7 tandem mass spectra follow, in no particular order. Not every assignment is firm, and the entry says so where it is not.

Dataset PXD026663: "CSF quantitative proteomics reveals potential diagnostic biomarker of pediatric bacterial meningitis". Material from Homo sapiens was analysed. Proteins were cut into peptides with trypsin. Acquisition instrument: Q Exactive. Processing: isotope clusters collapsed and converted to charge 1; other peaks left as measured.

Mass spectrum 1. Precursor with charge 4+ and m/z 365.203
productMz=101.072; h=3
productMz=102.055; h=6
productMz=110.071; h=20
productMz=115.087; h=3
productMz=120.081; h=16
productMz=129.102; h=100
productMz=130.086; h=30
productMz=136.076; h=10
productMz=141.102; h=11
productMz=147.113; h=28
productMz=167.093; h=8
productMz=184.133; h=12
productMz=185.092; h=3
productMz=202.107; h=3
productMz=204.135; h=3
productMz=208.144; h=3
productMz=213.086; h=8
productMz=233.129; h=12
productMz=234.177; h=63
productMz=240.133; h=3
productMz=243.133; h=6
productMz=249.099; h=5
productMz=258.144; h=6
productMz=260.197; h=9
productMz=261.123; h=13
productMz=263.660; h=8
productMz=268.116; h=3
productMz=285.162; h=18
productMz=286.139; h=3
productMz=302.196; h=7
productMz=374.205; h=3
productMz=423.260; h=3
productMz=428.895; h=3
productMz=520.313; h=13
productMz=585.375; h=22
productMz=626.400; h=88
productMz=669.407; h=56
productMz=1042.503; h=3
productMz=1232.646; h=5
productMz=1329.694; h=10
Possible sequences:
- KPDQH[Carbamidomethyl]FKPYLK (prob. 45%)
- KPDQHFK[Carbamidomethyl]PYLK (prob. 20%)
- KPD[Carbamidomethyl]QHFKPYLK (prob. 10%)
Fragment ions (best match):
productMz=101.072; h=3; ion=Q immonium
productMz=102.055; h=6; ion=none
productMz=110.071; h=20; ion=H immonium
productMz=115.087; h=3; ion=none
productMz=120.081; h=16; ion=F immonium
productMz=129.102; h=100; ion=y1-H2O
productMz=130.086; h=30; ion=y1-NH3
productMz=136.076; h=10; ion=Y immonium
productMz=141.102; h=11; ion=none
productMz=147.113; h=28; ion=y1
productMz=167.093; h=8; ion=none
productMz=184.133; h=12; ion=none
productMz=185.092; h=3; ion=none
productMz=202.107; h=3; ion=none
productMz=204.135; h=3; ion=none
productMz=208.144; h=3; ion=b2-H2O
productMz=213.086; h=8; ion=none
productMz=233.129; h=12; ion=none
productMz=234.177; h=63; ion=none
productMz=240.133; h=3; ion=none
productMz=243.133; h=6; ion=none
productMz=249.099; h=5; ion=none
productMz=258.144; h=6; ion=none
productMz=260.197; h=9; ion=y2
productMz=261.123; h=13; ion=none
productMz=263.660; h=8; ion=none
productMz=268.116; h=3; ion=none
productMz=285.162; h=18; ion=none
productMz=286.139; h=3; ion=none
productMz=302.196; h=7; ion=none
productMz=374.205; h=3; ion=int PYL
productMz=423.260; h=3; ion=y3
productMz=428.895; h=3; ion=none
productMz=520.313; h=13; ion=y4
productMz=585.375; h=22; ion=none
productMz=626.400; h=88; ion=none
productMz=669.407; h=56; ion=none
productMz=1042.503; h=3; ion=none
productMz=1232.646; h=5; ion=y9
productMz=1329.694; h=10; ion=y10

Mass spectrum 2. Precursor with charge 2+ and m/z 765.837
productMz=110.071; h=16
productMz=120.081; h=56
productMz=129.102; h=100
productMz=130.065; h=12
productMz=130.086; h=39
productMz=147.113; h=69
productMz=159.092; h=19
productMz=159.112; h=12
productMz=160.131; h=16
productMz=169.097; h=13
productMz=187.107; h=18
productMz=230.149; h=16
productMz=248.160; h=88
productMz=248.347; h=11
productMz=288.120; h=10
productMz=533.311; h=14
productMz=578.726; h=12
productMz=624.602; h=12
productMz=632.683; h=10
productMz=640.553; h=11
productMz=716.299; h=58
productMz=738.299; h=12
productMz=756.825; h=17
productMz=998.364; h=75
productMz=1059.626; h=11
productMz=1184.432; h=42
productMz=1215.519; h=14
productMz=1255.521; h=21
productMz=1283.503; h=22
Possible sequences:
- VSEADSSNADWVTK + a sodium ion in place of a proton (+21.982 Da) (site open) (prob. 90%)
Fragment ions:
productMz=110.071; h=16; ion=none
productMz=120.081; h=56; ion=none
productMz=129.102; h=100; ion=y1-H2O
productMz=130.065; h=12; ion=none
productMz=130.086; h=39; ion=y1-NH3
productMz=147.113; h=69; ion=y1
productMz=159.092; h=19; ion=W immonium
productMz=159.112; h=12; ion=a2
productMz=160.131; h=16; ion=none
productMz=169.097; h=13; ion=b2-H2O
productMz=187.107; h=18; ion=b2
productMz=230.149; h=16; ion=y2-H2O
productMz=248.160; h=88; ion=y2
productMz=248.347; h=11; ion=none
productMz=288.120; h=10; ion=int SEA
productMz=533.311; h=14; ion=y4
productMz=578.726; h=12; ion=none
productMz=624.602; h=12; ion=none
productMz=632.683; h=10; ion=none
productMz=640.553; h=11; ion=none
productMz=716.299; h=58; ion=y13(2+)
productMz=738.299; h=12; ion=none
productMz=756.825; h=17; ion=precursor-H2O(2+)
productMz=998.364; h=75; ion=b10
productMz=1059.626; h=11; ion=none
productMz=1184.432; h=42; ion=b11
productMz=1215.519; h=14; ion=y11
productMz=1255.521; h=21; ion=a12
productMz=1283.503; h=22; ion=b12

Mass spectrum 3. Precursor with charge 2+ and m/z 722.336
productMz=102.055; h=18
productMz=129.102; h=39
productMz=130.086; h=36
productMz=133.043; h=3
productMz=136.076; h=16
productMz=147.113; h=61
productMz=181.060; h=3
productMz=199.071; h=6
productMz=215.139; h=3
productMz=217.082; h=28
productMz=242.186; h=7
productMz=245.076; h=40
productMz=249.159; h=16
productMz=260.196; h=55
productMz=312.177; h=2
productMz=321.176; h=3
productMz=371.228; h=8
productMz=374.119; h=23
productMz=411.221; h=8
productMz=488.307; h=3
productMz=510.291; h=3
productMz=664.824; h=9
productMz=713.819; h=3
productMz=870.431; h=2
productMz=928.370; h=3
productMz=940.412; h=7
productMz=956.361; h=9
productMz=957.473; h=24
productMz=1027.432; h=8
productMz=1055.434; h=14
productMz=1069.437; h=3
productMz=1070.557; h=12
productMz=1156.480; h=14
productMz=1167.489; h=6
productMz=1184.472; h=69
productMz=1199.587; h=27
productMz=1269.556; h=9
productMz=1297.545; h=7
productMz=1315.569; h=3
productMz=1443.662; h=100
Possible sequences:
- DEELSC[Carbamidomethyl]TVVELK, carrying a sodium ion in place of a proton (+21.982 Da) at an undetermined site (prob. 90%)
Fragment ions:
productMz=102.055; h=18; ion=E immonium
productMz=129.102; h=39; ion=y1-H2O
productMz=130.086; h=36; ion=y1-NH3
productMz=133.043; h=3; ion=C(cam) immonium
productMz=136.076; h=16; ion=none
productMz=147.113; h=61; ion=y1
productMz=181.060; h=3; ion=none
productMz=199.071; h=6; ion=none
productMz=215.139; h=3; ion=none
productMz=217.082; h=28; ion=a2
productMz=242.186; h=7; ion=y2-H2O
productMz=245.076; h=40; ion=b2
productMz=249.159; h=16; ion=none
productMz=260.196; h=55; ion=y2
productMz=312.177; h=2; ion=none
productMz=321.176; h=3; ion=none
productMz=371.228; h=8; ion=none
productMz=374.119; h=23; ion=b3
productMz=411.221; h=8; ion=y3
productMz=488.307; h=3; ion=none
productMz=510.291; h=3; ion=y4
productMz=664.824; h=9; ion=y11(2+)
productMz=713.819; h=3; ion=precursor-NH3(2+)
productMz=870.431; h=2; ion=y7
productMz=928.370; h=3; ion=none
productMz=940.412; h=7; ion=none
productMz=956.361; h=9; ion=none
productMz=957.473; h=24; ion=y8
productMz=1027.432; h=8; ion=none
productMz=1055.434; h=14; ion=none
productMz=1069.437; h=3; ion=none
productMz=1070.557; h=12; ion=y9
productMz=1156.480; h=14; ion=a10
productMz=1167.489; h=6; ion=none
productMz=1184.472; h=69; ion=b10
productMz=1199.587; h=27; ion=y10
productMz=1269.556; h=9; ion=a11
productMz=1297.545; h=7; ion=b11
productMz=1315.569; h=3; ion=none
productMz=1443.662; h=100; ion=precursor

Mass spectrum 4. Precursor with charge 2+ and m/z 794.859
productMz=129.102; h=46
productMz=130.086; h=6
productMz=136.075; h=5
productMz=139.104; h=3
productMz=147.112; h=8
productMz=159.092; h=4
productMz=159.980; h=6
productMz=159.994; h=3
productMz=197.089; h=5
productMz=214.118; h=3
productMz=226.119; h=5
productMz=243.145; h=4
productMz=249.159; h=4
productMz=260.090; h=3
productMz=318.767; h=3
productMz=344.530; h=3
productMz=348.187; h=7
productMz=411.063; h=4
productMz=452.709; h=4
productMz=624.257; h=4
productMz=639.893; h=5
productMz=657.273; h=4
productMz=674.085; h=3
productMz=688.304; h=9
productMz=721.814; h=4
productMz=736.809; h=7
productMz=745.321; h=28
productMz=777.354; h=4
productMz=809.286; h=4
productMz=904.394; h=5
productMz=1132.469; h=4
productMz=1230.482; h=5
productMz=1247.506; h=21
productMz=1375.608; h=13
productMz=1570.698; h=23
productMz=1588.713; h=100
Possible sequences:
- VNKDDEEFIESNK + a sodium ion in place of a proton (+21.982 Da) (site open) (prob. 90%)
Fragment ions:
productMz=129.102; h=46; ion=y1-H2O
productMz=130.086; h=6; ion=y1-NH3
productMz=136.075; h=5; ion=none
productMz=139.104; h=3; ion=none
productMz=147.112; h=8; ion=y1
productMz=159.092; h=4; ion=none
productMz=159.980; h=6; ion=none
productMz=159.994; h=3; ion=none
productMz=197.089; h=5; ion=b2-NH3
productMz=214.118; h=3; ion=b2
productMz=226.119; h=5; ion=none
productMz=243.145; h=4; ion=y2-H2O
productMz=249.159; h=4; ion=none
productMz=260.090; h=3; ion=none
productMz=318.767; h=3; ion=none
productMz=344.530; h=3; ion=none
productMz=348.187; h=7; ion=y3
productMz=411.063; h=4; ion=none
productMz=452.709; h=4; ion=none
productMz=624.257; h=4; ion=y10(2+)
productMz=639.893; h=5; ion=none
productMz=657.273; h=4; ion=none
productMz=674.085; h=3; ion=none
productMz=688.304; h=9; ion=y11(2+)
productMz=721.814; h=4; ion=b12(2+)
productMz=736.809; h=7; ion=y12-NH3(2+)
productMz=745.321; h=28; ion=y12(2+)
productMz=777.354; h=4; ion=none
productMz=809.286; h=4; ion=none
productMz=904.394; h=5; ion=none
productMz=1132.469; h=4; ion=y9
productMz=1230.482; h=5; ion=y10-NH3
productMz=1247.506; h=21; ion=y10
productMz=1375.608; h=13; ion=y11
productMz=1570.698; h=23; ion=none
productMz=1588.713; h=100; ion=precursor

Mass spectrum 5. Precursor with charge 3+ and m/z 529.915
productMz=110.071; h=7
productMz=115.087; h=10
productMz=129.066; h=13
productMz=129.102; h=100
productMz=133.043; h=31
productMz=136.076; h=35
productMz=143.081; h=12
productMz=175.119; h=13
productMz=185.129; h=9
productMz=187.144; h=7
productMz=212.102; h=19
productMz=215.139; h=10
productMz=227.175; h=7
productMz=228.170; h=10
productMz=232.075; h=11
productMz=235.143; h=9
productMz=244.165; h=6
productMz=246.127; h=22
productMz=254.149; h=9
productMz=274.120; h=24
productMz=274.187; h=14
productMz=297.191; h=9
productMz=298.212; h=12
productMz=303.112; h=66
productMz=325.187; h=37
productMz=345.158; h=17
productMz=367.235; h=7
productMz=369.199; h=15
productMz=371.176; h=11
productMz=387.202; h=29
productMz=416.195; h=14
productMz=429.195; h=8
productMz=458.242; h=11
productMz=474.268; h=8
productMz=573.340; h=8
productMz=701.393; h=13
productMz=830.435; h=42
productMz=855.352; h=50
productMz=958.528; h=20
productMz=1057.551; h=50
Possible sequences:
- GAQTLYVPNC[Carbamidomethyl]DH[Carbamidomethyl]R (prob. 40%)
Fragment ions:
productMz=110.071; h=7; ion=H immonium
productMz=115.087; h=10; ion=none
productMz=129.066; h=13; ion=b2
productMz=129.102; h=100; ion=none
productMz=133.043; h=31; ion=C(cam) immonium
productMz=136.076; h=35; ion=Y immonium
productMz=143.081; h=12; ion=none
productMz=175.119; h=13; ion=y1
productMz=185.129; h=9; ion=none
productMz=187.144; h=7; ion=none
productMz=212.102; h=19; ion=none
productMz=215.139; h=10; ion=none
productMz=227.175; h=7; ion=none
productMz=228.170; h=10; ion=none
productMz=232.075; h=11; ion=none
productMz=235.143; h=9; ion=none
productMz=244.165; h=6; ion=none
productMz=246.127; h=22; ion=none
productMz=254.149; h=9; ion=none
productMz=274.120; h=24; ion=none
productMz=274.187; h=14; ion=none
productMz=297.191; h=9; ion=none
productMz=298.212; h=12; ion=none
productMz=303.112; h=66; ion=none
productMz=325.187; h=37; ion=none
productMz=345.158; h=17; ion=none
productMz=367.235; h=7; ion=none
productMz=369.199; h=15; ion=y2
productMz=371.176; h=11; ion=none
productMz=387.202; h=29; ion=none
productMz=416.195; h=14; ion=none
productMz=429.195; h=8; ion=none
productMz=458.242; h=11; ion=none
productMz=474.268; h=8; ion=none
productMz=573.340; h=8; ion=none
productMz=701.393; h=13; ion=none
productMz=830.435; h=42; ion=b8
productMz=855.352; h=50; ion=y6
productMz=958.528; h=20; ion=none
productMz=1057.551; h=50; ion=none

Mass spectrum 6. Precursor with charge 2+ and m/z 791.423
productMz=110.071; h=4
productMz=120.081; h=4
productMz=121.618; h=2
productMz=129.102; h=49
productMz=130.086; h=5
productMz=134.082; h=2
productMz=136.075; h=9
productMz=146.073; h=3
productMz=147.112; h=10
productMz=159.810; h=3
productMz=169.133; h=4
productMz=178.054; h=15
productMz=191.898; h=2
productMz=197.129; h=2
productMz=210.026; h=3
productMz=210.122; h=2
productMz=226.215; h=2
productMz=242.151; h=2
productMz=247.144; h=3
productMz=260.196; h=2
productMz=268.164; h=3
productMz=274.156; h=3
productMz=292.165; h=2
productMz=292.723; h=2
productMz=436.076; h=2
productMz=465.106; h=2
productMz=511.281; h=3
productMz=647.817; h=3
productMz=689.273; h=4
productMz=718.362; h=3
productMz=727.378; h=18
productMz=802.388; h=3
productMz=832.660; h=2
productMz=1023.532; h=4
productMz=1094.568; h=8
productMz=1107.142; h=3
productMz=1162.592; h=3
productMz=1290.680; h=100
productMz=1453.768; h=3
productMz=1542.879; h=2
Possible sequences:
- KYPVAHFIDQTLK and a sodium ion in place of a proton (+21.982 Da), position not fixed by the fragments (prob. 90%)
Fragment ions:
productMz=110.071; h=4; ion=H immonium
productMz=120.081; h=4; ion=F immonium
productMz=121.618; h=2; ion=none
productMz=129.102; h=49; ion=y1-H2O
productMz=130.086; h=5; ion=y1-NH3
productMz=134.082; h=2; ion=none
productMz=136.075; h=9; ion=Y immonium
productMz=146.073; h=3; ion=none
productMz=147.112; h=10; ion=y1
productMz=159.810; h=3; ion=none
productMz=169.133; h=4; ion=int PV-CO
productMz=178.054; h=15; ion=none
productMz=191.898; h=2; ion=none
productMz=197.129; h=2; ion=int PV
productMz=210.026; h=3; ion=none
productMz=210.122; h=2; ion=none
productMz=226.215; h=2; ion=none
productMz=242.151; h=2; ion=none
productMz=247.144; h=3; ion=none
productMz=260.196; h=2; ion=y2
productMz=268.164; h=3; ion=int PVA
productMz=274.156; h=3; ion=b2-H2O
productMz=292.165; h=2; ion=b2
productMz=292.723; h=2; ion=none
productMz=436.076; h=2; ion=none
productMz=465.106; h=2; ion=none
productMz=511.281; h=3; ion=none
productMz=647.817; h=3; ion=none
productMz=689.273; h=4; ion=none
productMz=718.362; h=3; ion=b12(2+)
productMz=727.378; h=18; ion=y12(2+)
productMz=802.388; h=3; ion=none
productMz=832.660; h=2; ion=none
productMz=1023.532; h=4; ion=y8
productMz=1094.568; h=8; ion=y9
productMz=1107.142; h=3; ion=none
productMz=1162.592; h=3; ion=none
productMz=1290.680; h=100; ion=y11
productMz=1453.768; h=3; ion=y12
productMz=1542.879; h=2; ion=none

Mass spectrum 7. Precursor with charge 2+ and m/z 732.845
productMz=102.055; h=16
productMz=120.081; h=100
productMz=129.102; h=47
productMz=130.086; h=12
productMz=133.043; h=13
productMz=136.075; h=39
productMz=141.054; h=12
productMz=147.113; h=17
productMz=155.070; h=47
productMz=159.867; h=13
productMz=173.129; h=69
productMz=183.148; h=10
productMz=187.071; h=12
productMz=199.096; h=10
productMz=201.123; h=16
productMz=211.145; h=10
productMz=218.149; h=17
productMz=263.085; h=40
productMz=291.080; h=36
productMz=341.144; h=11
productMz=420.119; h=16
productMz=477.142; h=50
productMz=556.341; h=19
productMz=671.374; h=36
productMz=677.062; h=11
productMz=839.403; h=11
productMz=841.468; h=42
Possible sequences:
- C[Pyro-carbamidomethyl]FEGFGIDGPAIAK (prob. 75%)
Fragment ions:
productMz=102.055; h=16; ion=E immonium
productMz=120.081; h=100; ion=F immonium
productMz=129.102; h=47; ion=y1-H2O
productMz=130.086; h=12; ion=y1-NH3
productMz=133.043; h=13; ion=none
productMz=136.075; h=39; ion=none
productMz=141.054; h=12; ion=none
productMz=147.113; h=17; ion=y1
productMz=155.070; h=47; ion=none
productMz=159.867; h=13; ion=none
productMz=173.129; h=69; ion=none
productMz=183.148; h=10; ion=none
productMz=187.071; h=12; ion=int EG
productMz=199.096; h=10; ion=none
productMz=201.123; h=16; ion=y2-NH3
productMz=211.145; h=10; ion=none
productMz=218.149; h=17; ion=y2
productMz=263.085; h=40; ion=a2
productMz=291.080; h=36; ion=b2
productMz=341.144; h=11; ion=int DGPA
productMz=420.119; h=16; ion=b3
productMz=477.142; h=50; ion=b4
productMz=556.341; h=19; ion=y6
productMz=671.374; h=36; ion=y7
productMz=677.062; h=11; ion=none
productMz=839.403; h=11; ion=none
productMz=841.468; h=42; ion=y9